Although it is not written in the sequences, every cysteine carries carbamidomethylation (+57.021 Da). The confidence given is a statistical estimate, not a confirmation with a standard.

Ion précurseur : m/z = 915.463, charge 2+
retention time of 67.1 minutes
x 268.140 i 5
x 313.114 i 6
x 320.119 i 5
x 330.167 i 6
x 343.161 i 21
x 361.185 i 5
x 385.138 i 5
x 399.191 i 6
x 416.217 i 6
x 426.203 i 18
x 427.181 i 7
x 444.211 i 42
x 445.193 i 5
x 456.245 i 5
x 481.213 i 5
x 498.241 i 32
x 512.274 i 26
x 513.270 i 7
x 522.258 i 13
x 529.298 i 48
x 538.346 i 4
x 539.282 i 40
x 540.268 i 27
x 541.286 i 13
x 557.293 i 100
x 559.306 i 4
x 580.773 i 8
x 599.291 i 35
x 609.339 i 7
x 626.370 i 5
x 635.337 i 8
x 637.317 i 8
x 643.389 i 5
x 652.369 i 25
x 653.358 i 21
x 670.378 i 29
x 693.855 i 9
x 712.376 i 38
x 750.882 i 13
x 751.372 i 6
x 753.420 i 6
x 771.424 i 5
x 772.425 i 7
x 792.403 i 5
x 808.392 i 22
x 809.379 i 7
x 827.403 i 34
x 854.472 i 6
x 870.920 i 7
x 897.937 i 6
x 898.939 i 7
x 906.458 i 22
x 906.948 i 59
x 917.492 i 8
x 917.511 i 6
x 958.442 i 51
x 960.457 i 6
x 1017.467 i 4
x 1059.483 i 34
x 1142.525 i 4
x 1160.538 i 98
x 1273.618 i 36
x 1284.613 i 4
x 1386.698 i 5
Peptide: TIDNLITTMDLTHADR - 99%
Intensity explained: 83%
Bond coverage: 12 of 15
Protein match: VWFA domain-containing protein (EDS130_LOCUS432, A0A814G5F3)
Residues: 469-484
Precursor neutral mass: 1828.911 Da
Order not fixed by the main ion series: T1-I2, A14-R16
Peak assignments:
  330.167 b3
  343.161 int(IDN)
  361.185 y3
  416.217 a4
  426.203 b4-H2O
  427.181 b4-NH3
  444.211 b4
  456.245 int(IDNL)
  481.213 y4-NH3
  498.241 y4
  529.298 a5
  539.282 b5-H2O
  540.268 b5-NH3
  557.293 b5
  580.773 y10 2+
  599.291 y5
  637.317 y11 2+
  652.369 b6-H2O
  653.358 b6-NH3
  670.378 b6
  693.855 y12 2+
  712.376 y6
  750.882 y13 2+
  753.420 b7-H2O
  771.424 b7
  808.392 y14 2+
  809.379 y7-H2O
  827.403 y7
  854.472 b8-H2O
  906.458 precursor-H2O 2+
  906.948 precursor-NH3 2+
  958.442 y8
  1059.483 y9
  1142.525 y10-H2O
  1160.538 y10
  1273.618 y11
  1386.698 y12

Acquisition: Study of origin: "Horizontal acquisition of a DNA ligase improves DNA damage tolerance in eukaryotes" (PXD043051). The material is from Adineta vaga. Proteolytic enzyme: trypsin. What were the spectra measured on? timsTOF Pro.